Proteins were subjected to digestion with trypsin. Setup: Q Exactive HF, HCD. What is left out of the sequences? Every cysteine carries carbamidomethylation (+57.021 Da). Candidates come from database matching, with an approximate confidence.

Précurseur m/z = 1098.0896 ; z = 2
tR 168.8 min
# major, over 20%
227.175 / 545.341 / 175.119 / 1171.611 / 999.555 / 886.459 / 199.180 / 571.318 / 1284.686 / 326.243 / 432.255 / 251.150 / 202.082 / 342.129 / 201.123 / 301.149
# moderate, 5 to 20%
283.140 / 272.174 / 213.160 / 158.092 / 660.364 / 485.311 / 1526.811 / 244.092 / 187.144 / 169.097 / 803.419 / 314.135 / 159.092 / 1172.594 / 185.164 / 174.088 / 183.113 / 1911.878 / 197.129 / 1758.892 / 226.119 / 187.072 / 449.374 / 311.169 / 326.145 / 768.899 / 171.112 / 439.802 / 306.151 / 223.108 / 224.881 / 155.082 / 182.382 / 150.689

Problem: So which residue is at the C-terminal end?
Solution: It is arginine (R).

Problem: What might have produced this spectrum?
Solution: LLVLDDNQLGDLPEDIGSLR
Confidence: 99%
Other candidates: none

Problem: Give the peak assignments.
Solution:
y1-NH3 158.092
internal LG 171.112
y1 175.119
internal SL-H2O 183.113
internal LV-CO 185.164
a2 199.180
internal SL 201.123
internal LV 213.160
b2 227.175
b3 326.243
internal PED 342.129
y4 432.255
y5 545.341
y6 660.364
y8 886.459
y9 999.555
y11 1171.611
y12 1284.686
y14 1526.811

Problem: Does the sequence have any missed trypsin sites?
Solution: No, none.

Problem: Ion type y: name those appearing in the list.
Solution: y1, y4, y5, y6, y8, y9, y11, y12 and y14.

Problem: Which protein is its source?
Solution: Disease resistance R13L4/SHOC-2-like LRR domain-containing protein (CHLRE_12g503600v5, A0A2K3D326), residues 111 to 130.